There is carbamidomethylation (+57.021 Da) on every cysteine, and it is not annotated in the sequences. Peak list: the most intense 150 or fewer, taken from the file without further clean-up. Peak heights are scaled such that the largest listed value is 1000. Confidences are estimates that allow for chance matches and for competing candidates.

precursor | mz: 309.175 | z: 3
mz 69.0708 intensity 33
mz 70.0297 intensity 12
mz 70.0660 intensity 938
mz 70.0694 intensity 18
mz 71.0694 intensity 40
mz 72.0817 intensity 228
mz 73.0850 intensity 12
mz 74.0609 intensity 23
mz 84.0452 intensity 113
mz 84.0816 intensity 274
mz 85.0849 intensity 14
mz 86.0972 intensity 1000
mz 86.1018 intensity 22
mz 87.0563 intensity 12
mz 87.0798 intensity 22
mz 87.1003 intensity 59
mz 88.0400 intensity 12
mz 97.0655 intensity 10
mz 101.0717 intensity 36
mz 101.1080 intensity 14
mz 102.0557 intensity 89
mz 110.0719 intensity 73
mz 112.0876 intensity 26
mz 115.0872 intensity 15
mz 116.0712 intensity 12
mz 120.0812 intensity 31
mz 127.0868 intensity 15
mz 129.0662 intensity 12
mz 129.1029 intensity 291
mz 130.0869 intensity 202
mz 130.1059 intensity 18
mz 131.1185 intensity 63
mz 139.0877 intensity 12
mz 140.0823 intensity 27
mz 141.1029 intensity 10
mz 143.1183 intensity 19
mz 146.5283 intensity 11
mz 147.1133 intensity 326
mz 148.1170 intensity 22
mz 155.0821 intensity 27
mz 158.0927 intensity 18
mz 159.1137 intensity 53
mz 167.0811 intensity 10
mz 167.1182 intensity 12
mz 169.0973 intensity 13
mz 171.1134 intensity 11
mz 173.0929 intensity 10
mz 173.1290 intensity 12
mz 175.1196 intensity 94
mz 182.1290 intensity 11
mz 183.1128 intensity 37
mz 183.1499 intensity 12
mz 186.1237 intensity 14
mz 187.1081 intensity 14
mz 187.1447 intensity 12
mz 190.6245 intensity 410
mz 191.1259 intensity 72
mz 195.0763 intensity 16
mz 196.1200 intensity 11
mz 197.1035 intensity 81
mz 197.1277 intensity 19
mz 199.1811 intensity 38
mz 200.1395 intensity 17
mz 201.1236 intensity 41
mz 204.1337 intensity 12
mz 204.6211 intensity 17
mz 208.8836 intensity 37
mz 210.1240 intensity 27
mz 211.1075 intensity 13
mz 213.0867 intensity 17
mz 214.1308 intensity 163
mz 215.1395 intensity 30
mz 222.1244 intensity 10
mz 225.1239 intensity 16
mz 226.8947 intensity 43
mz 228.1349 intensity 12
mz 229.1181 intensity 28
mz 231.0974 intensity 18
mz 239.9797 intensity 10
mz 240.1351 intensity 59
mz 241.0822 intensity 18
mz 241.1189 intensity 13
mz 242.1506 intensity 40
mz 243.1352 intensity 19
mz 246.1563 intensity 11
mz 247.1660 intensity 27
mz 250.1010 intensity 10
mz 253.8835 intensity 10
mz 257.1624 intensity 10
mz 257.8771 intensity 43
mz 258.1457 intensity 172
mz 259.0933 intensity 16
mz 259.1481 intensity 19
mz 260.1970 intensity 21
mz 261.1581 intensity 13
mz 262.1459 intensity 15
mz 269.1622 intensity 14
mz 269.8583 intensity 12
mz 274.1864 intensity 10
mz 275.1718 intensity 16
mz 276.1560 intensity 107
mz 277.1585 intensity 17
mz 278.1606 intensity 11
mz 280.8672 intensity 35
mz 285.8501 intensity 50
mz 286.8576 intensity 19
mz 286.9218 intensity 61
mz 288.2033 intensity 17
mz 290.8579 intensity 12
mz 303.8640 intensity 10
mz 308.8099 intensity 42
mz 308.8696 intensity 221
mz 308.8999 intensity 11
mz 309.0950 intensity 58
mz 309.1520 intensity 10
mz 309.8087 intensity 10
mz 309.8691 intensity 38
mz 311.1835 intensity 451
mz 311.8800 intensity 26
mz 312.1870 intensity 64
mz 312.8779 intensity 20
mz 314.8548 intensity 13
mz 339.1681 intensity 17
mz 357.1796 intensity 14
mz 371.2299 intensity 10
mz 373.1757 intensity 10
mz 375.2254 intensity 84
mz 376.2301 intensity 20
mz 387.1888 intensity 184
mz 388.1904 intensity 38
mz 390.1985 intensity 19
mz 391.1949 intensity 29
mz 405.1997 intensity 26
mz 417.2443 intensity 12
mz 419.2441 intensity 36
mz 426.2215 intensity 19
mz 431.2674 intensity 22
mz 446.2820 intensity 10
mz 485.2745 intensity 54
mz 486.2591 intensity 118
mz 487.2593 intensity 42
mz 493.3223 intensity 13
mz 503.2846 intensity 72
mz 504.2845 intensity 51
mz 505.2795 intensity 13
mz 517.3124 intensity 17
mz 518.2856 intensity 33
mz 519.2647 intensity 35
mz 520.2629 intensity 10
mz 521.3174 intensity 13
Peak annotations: 147.11: y1+ +K, 74.06: y1++, 276.16: y2+ +E, 405.20: y3+ +E, 518.29: y4+ +L, 214.13: b2+ +GR, 311.18: b3+ +P, 204.62: b4++ +P, 521.32: b5+ +L, 261.16: b5++, 390.20: b7++ +EE, 129.10: y1-H2O+, 130.09: y1-NH3+, 258.15: y2-H2O+, 387.19: y3-H2O+, 196.12: b2-H2O+, 197.10: b2-NH3+, 493.32: a5+, 215.14: LE-CO internal, 225.12: LE-H2O internal, 231.10: EE-CO internal, 241.08: EE-H2O internal, 243.14: LE internal, 259.09: EE internal, 70.07: immonium P, 84.05: immonium E-H2O, 84.08: immonium K-NH3, 86.10: immonium L/I, 101.11: immonium K, 102.06: immonium E, 112.09: immonium R-NH3, 71.07: immonium P M+1, 85.08: immonium K-NH3 M+1, 130.11: y1-H2O+ M+1, 148.12: y1+ M+1, 259.15: y2-H2O+ M+1, 277.16: y2+ M+1, 312.19: b3+ M+1, 388.19: y3-H2O+ M+1
Rank 1: GRPPLEEK - 0.99
Modified residues: none
Calculated mass: 924.5029 Da
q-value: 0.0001
Protein: Pleckstrin homology domain-containing family A member 2 (PLEKHA2, Q9HB19)
Species: Homo sapiens

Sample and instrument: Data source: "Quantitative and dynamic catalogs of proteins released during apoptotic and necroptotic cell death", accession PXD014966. The analysed material came from Homo sapiens. Recorded for this sample: time: 7 h; method: label-free. The sample was digested using trypsin. Fragmentation was carried out by HCD.